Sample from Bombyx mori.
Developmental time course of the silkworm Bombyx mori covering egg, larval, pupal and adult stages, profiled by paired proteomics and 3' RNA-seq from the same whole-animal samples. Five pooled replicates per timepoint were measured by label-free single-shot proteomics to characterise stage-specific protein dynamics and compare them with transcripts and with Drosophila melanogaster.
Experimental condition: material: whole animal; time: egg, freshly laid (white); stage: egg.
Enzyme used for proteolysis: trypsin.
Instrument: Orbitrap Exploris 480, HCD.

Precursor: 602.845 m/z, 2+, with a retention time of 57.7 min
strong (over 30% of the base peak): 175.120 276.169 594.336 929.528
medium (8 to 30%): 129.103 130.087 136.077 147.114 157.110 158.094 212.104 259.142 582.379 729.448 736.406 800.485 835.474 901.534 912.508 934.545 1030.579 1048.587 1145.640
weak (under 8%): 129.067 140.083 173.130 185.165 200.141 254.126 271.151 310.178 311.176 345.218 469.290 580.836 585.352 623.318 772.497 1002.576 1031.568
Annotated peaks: [(175.12, "y1 +R"), (276.17, "y2 +T"), (623.32, "y5 +FAE"), (736.41, "y6 +I"), (835.47, "y7 +V"), (934.55, "y8 +V"), (1048.59, "y9 +N"), (271.15, "b2 +RN"), (469.29, "b4 +VV"), (582.38, "b5 +I"), (729.45, "b6 +F"), (800.49, "b7 +A"), (929.53, "b8 +E"), (1030.58, "b9 +T"), (157.11, "y1-H2O"), (158.09, "y1-NH3"), (259.14, "y2-NH3"), (1031.57, "y9-NH3"), (254.13, "b2-NH3"), (912.51, "b8-NH3"), (901.53, "a8"), (1002.58, "a9"), (594.34, "precursor-NH3^2+")]
Rank 1: RNVVIFAETR (prob. 99%)
Share of listed intensity explained: 77%
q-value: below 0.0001
Neutral mass: 1203.675 Da
Residues whose order the peaks leave open: none